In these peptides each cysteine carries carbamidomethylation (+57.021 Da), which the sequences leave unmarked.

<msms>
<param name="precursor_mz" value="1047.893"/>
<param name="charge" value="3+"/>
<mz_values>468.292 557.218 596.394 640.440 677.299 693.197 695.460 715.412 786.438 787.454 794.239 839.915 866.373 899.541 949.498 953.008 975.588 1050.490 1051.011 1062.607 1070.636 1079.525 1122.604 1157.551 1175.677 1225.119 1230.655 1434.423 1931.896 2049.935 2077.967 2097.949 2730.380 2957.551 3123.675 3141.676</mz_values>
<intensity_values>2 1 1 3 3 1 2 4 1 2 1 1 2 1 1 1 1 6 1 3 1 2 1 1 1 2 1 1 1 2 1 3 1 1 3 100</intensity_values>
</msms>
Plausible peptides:
#1 IAILHENFTTVKPEDAYEDFIVKPPVR	0.60
#2 something else	0.40
Neutral mass: 3140.657 Da
Assignments: 468.292 (y4), 596.394 (y5), 695.460 (y6), 1070.636 (y9), 1122.604 (b10-H2O), 2957.551 (y25), 3141.676 (prec)

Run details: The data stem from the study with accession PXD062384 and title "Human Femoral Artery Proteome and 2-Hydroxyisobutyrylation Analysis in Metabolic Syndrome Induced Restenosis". The sample was taken from Homo sapiens. Cleavage enzyme: trypsin. What were the spectra measured on? timsTOF Pro. Peaks come from MaxQuant's processed lists, in which most multiply charged fragments are given as 1+.